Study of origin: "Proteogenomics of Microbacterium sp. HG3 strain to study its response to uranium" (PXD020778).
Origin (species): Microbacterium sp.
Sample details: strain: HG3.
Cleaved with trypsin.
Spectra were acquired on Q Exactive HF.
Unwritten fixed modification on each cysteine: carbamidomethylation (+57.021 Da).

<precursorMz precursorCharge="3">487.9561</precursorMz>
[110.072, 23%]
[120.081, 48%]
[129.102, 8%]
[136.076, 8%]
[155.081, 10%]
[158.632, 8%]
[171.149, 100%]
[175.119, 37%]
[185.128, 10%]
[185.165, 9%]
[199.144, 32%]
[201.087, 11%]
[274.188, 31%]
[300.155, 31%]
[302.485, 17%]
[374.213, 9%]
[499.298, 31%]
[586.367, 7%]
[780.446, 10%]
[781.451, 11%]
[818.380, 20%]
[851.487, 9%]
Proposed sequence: VVLADLAGHVIAQR
Chance of being right: 0.90
PTMs: none; Monoisotopic mass: 1460.8463 Da; Precursor error: +0.1 ppm; Explained intensity: 56%; Bond coverage: 6 of 13; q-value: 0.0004; Neutral mass: 1460.846 Da; Order not shown by the fragments: L3-L6, G8-H9, V10-I11, A12-Q13
Annotation:
y1 175.12
y3 374.21
y5 586.37
y7 780.45
y8 851.49
b2 199.14
a2 171.15
internal LA 185.13
internal LAD 300.16
immonium H 110.07